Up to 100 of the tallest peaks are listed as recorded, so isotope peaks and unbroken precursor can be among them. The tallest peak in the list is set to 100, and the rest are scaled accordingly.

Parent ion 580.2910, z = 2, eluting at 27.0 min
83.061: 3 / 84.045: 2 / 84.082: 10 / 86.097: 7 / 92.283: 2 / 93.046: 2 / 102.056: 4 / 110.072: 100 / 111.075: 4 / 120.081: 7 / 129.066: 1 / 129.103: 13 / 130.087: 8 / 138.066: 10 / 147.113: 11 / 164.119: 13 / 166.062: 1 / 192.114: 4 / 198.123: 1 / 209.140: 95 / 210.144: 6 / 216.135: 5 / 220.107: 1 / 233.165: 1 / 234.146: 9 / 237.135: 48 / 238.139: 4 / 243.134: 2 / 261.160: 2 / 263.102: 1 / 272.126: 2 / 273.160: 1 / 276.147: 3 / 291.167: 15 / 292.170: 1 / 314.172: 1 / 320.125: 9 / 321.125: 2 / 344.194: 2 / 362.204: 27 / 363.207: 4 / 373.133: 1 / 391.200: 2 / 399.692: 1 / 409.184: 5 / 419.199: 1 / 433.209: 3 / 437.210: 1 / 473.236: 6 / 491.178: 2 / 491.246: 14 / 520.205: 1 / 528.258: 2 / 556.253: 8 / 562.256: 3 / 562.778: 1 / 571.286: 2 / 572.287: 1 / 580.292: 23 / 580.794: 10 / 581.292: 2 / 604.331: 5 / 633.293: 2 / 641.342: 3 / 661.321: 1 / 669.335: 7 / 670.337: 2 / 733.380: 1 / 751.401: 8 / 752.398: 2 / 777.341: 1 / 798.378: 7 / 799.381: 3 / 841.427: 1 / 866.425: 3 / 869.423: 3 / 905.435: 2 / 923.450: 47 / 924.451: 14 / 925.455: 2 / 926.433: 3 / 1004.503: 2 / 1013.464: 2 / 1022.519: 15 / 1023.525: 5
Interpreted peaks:
84.045	immonium E-18
84.082	immonium K-17
86.097	immonium L/I
102.056	immonium E
110.072	immonium H
111.075	immonium H+i
120.081	immonium F
129.066	internal AG
129.103	y1-18
130.087	y1-17
147.113	y1
209.140	a2
210.144	a2+i
216.135	y2-18
233.165	internal FI-28
234.146	y2
237.135	b2
238.139	b2+i
243.134	internal IE
261.160	internal FI
263.102	internal DF
272.126	internal VGD
273.160	y3-18
276.147	b3-18
291.167	y3
292.170	y3+i
314.172	internal IEA
320.125	internal GDF
321.125	internal GDF+i
344.194	y4-18
362.204	y4
363.207	y4+i
399.692	b7^2
409.184	b4
433.209	internal GDFI
473.236	y5-18
491.246	y5
528.258	a5
556.253	b5
571.286	precursor-18^2
580.292	precursor^2
580.794	precursor^2+i
581.292	precursor^2+2i
604.331	y6
641.342	a6
669.335	b6
670.337	b6+i
751.401	y7
752.398	y7+i
798.378	b7
799.381	b7+i
841.427	a8
866.425	y8
869.423	b8
905.435	y9-18
923.450	y9
924.451	y9+i
925.455	y9+2i
926.433	b9
1004.503	y10-18
1013.464	b10
1022.519	y10
1023.525	y10+i
Potential peptides:
1) HVGDFIEAGSK (prob. 0.99)
Modifications: none | Formula: C51H78N14O17 | Explained intensity: 92% | Bond coverage: 10 of 10 | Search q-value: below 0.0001 | Protein match: Uncharacterized protein (FUG_LOCUS122077, A0A4U9F712) | Location: 356-366 | Neutral mass: 1158.567 Da | Order not fixed by the main ion series: none

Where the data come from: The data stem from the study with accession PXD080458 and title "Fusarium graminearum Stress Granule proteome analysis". The biological source of the sample is Fusarium graminearum. Sample conditions: extract: stress granule-enriched fraction. The peptides result from digestion with trypsin. Tandem mass spectra were obtained on Q Exactive.